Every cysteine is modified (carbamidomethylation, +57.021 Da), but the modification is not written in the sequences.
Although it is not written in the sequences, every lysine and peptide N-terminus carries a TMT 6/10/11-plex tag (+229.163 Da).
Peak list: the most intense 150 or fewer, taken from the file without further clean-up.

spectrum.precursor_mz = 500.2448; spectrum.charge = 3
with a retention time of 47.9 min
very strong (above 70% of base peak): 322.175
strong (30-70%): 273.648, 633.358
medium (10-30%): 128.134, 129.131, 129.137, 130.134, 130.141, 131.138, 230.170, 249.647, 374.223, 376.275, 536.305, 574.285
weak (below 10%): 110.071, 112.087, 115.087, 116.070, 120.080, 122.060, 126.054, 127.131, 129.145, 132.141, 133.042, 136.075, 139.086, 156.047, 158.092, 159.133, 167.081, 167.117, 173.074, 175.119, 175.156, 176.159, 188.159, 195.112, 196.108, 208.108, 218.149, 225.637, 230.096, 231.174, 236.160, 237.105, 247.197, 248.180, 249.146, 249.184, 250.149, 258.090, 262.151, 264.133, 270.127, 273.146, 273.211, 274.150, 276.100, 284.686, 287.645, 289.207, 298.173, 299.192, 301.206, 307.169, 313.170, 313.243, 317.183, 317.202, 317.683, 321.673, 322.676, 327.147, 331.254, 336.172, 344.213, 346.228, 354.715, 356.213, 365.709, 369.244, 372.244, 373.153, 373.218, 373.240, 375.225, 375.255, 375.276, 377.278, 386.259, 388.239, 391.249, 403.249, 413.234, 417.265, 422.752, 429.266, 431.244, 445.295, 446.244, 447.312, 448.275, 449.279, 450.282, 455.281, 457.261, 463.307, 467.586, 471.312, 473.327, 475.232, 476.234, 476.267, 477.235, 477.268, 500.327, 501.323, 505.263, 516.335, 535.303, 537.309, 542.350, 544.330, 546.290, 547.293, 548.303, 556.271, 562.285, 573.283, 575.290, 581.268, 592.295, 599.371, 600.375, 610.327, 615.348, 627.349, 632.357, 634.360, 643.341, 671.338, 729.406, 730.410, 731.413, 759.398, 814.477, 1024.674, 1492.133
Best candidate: SGMS[Phospho]PPPCK 0.99
Calculated monoisotopic mass: 1497.7127 Da
Error: -0.1 ppm
Backbone bonds with an ion: 7 of 8
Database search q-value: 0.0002
Peak labels: 376.28: y1, 536.31: y2, 633.36: y3, 317.18: y3++, 730.41: y4, 365.71: y4++, 317.20: b1, 374.22: b2, 505.26: b3, 615.35: y3-H2O, 356.21: b2-H2O, 574.29: b4-H3PO4, 671.34: b5-H3PO4, 289.21: a1, 346.23: a2, 477.27: a3, 467.59: prec-H3PO4+++, 133.04: Imm-C(cam), 230.17: intact tag, 127.13: reporter ion, 128.13: reporter ion, 129.13: reporter ion, 129.14: reporter ion, 129.15: reporter ion, 130.13: reporter ion, 130.14: reporter ion, 131.14: reporter ion, 132.14: reporter ion M+1, 231.17: intact tag M+1, 317.68: y3++ M+1, 375.23: b2 M+1, 377.28: y1 M+1, 537.31: y2 M+1, 575.29: b4-H3PO4 M+1, 634.36: y3 M+1, 731.41: y4 M+1

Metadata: Organism of origin: Homo sapiens. Phosphoproteomics of three human biliary tract cancer cell lines treated briefly with the LAT1 inhibitor JPH203 versus untreated controls. Cells were treated for 15 or 30 minutes to find immediate phosphorylation signaling changes. Sample details: material: biliary tract cancer cells; strain: KKU-213; time: 30 min; extract: Fe(III)-IMAC phosphopeptide enrichment. Digestion was done with trypsin. Spectrometer: Q Exactive.